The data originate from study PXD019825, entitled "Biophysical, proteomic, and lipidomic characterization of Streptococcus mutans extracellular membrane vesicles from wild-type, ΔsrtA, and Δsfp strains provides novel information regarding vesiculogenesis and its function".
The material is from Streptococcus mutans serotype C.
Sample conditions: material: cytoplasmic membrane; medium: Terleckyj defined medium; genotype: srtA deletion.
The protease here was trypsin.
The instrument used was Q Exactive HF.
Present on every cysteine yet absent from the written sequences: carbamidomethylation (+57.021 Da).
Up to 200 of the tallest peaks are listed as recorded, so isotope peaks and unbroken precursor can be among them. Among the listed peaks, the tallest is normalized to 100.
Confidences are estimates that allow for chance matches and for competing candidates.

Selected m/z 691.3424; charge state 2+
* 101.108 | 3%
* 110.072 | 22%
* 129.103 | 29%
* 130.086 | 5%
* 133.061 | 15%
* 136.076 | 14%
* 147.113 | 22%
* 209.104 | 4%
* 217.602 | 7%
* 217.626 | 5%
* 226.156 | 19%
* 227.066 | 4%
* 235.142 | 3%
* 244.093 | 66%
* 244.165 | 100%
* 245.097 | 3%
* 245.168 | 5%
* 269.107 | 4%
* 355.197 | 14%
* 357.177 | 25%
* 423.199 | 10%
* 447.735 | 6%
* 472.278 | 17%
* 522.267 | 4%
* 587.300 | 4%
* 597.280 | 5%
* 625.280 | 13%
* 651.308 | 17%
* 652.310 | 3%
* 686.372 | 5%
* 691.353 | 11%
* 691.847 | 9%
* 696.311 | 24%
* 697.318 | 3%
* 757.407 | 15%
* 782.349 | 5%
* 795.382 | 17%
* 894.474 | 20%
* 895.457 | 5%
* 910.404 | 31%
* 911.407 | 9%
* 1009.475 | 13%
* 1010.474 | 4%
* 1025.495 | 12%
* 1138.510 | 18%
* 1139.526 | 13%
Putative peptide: DQLMHAVDVEPK
Assignment confidence: confident
PTMs: none
Formula: C59H96N16O20S
Precursor mass error: -0.4 ppm
Bonds covered: 10 of 11
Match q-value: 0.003
Protein: Aldehyde-alcohol dehydrogenase (adhE, A0AAX1K2M4)
Protein positions: 830-841
Organism: Streptococcus mutans
Order not shown by the fragments: D1-Q2
Assignments: 244.165 [y2]; 244.093 [b2]; 910.404 [b8]; 129.103 [y1-H2O]; 357.177 [b3]; 696.311 [b6]; 147.113 [y1]; 110.072 [Imm-H]; 894.474 [y8]; 226.156 [y2-H2O]; 1138.510 [b10]; 795.382 [b7]; 472.278 [y4]; 757.407 [y7]; 355.197 [y3-H2O]; 1009.475 [b9]; 625.280 [b5]; 1025.495 [y9]; 423.199 [internal HAVD]; 911.407 [b8 iso1]; 447.735 [y8++]; 686.372 [y6]; 597.280 [a5]; 130.086 [y1-NH3]; 245.168 [y2 iso1]; 227.066 [b2-NH3]; 209.104 [internal HA]; 587.300 [y5]; 269.107 [internal MH]; 1010.474 [b9 iso1]; 101.108 [Imm-K]; 245.097 [b2 iso1]; 697.318 [b6 iso1]